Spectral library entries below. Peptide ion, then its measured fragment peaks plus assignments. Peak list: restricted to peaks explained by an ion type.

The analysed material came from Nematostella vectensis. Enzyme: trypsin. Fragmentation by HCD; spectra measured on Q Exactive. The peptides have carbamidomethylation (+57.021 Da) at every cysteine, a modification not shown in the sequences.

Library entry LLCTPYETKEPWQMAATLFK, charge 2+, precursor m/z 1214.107
199.180 | 20 = a2; 215.139 | 28 = internal-TL; 227.175 | 34 = b2; 234.091 | 10 = internal-CT-CO; 262.086 | 12 = internal-CT; 294.181 | 44 = y2;
357.159 | 11 = internal-LCT-H2O; 375.170 | 25 = internal-LCT; 387.206 | 34 = b3; 390.166 | 15 = internal-PYE; 407.265 | 23 = y3; 412.198 | 11 = internal-PWQ;
488.254 | 22 = b4; 491.214 | 13 = internal-TPYE; 508.313 | 29 = y4; 579.352 | 23 = y5; 619.309 | 16 = internal-PYETK; 650.387 | 21 = y6;
748.354 | 14 = internal-PYETKE; 781.428 | 19 = y7; 877.412 | 13 = b7; 909.484 | 10 = y8; 961.481 | 9 = y16-H2O²⁺; 970.483 | 60 = y16²⁺;
978.466 | 10 = b8; 1001.967 | 11 = b17-H2O²⁺; 1002.475 | 17 = b17-NH3²⁺; 1012.505 | 10 = y17-NH3²⁺; 1021.010 | 24 = y17²⁺; 1101.024 | 26 = y18²⁺;
1157.562 | 9 = y19²⁺; 1192.618 | 100 = y10; 1205.602 | 48 = precursor-NH3²⁺; 1217.583 | 11 = b10-H2O; 1235.594 | 39 = b10; 1321.662 | 37 = y11;
1449.755 | 24 = y12; 1550.801 | 33 = y13; 1646.788 | 10 = b13; 1939.967 | 58 = y16; 2041.006 | 11 = y17
Confidence in the match: almost certain

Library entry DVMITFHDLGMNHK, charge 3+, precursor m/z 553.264
120.081 | 98 = imm(F); 129.102 | 30 = y1-H2O; 130.086 | 5 = y1-NH3; 147.113 | 15 = y1; 187.108 | 100 = a2; 215.103 | 29 = b2;
346.180 | 5 = internal-MIT; 476.225 | 17 = y8²⁺; 549.762 | 5 = y9²⁺; 586.275 | 5 = y5; 600.286 | 19 = y10²⁺; 656.826 | 13 = y11²⁺;
699.365 | 5 = y6; 722.346 | 10 = y12²⁺; 722.852 | 11 = y12²⁺ M+1; 814.388 | 12 = y7; 951.439 | 9 = y8
Confidence in the match: almost certain